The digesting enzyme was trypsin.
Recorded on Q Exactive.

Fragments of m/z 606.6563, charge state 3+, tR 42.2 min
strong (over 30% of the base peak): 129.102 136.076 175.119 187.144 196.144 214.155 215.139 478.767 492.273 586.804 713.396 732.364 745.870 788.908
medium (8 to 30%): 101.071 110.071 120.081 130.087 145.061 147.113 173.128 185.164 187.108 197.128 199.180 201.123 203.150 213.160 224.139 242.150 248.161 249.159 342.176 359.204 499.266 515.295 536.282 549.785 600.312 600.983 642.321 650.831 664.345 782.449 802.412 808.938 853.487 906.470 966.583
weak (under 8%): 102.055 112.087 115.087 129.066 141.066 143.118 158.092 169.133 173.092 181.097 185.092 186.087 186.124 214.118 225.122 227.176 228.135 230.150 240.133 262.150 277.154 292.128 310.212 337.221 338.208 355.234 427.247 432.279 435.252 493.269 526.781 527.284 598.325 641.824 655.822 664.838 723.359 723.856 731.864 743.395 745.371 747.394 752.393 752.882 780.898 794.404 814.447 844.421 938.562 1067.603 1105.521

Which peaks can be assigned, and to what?
175.119: y1, 262.150: y2, 359.204: y3, 515.295: y5, 713.396: y7, 435.252: y8 2+, 478.767: y9 2+, 536.282: y10 2+, 586.804: y11 2+, 650.831: y12 2+, 732.364: y13 2+, 788.908: y14 2+, 242.150: b2, 355.234: b3, 158.092: y1-NH3, 342.176: y3-NH3, 598.325: y6-H2O, 641.824: y12-H2O 2+, 642.321: y12-NH3 2+, 723.359: y13-H2O 2+, 723.856: y13-NH3 2+, 224.139: b2-H2O, 225.122: b2-NH3, 337.221: b3-H2O, 338.208: b3-NH3, 844.421: b7-H2O, 101.071: a1, 214.155: a2, 600.983: prec-NH3 3+, 169.133: int. VP-CO, 185.092: int. PS, 197.128: int. VP, 199.180: int. LI-CO, 227.176: int. LI, 249.159: int. IY-CO, 277.154: int. IY, 292.128: int. YQ, 112.087: Imm-R-NH3, 136.076: Imm-Y

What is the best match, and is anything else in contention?
  QLIYQTN(deam)SRPTGVPSR	confident, 99%

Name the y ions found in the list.
y1, y2, y3, y5, y7, y8, y9, y10, y11, y12, y13 and y14.